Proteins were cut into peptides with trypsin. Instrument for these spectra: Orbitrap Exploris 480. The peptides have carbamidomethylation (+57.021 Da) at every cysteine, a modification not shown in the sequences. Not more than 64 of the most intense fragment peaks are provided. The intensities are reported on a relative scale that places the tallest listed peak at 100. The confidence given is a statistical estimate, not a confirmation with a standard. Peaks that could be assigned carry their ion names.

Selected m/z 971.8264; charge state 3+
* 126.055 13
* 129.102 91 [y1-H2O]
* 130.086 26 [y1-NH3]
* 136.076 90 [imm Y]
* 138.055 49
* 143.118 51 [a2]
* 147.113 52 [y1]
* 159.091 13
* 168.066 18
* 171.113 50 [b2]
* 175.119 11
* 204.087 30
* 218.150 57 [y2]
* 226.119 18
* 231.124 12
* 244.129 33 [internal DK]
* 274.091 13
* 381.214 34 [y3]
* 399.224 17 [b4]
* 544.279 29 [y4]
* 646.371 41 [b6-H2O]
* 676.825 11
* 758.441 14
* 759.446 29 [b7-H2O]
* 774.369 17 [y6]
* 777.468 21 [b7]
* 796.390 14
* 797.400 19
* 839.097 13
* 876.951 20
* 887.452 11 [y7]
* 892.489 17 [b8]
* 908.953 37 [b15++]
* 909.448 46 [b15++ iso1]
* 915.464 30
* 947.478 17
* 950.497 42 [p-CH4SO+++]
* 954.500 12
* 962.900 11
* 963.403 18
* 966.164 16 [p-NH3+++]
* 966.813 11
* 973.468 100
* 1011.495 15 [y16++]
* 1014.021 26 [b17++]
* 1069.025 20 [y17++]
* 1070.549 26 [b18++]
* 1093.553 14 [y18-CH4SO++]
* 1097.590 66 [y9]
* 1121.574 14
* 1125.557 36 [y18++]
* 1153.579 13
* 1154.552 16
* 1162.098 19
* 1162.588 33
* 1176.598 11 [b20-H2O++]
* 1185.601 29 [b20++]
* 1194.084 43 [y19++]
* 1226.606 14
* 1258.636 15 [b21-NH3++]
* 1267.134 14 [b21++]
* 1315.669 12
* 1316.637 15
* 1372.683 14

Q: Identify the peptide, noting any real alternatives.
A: AVIDKHIDEYRTLM[Oxidation]DPIITEYYAK - high

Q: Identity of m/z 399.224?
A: The peak at m/z 399.224 belongs to b4, i.e. the first 4 residues (AVID), charge 1+.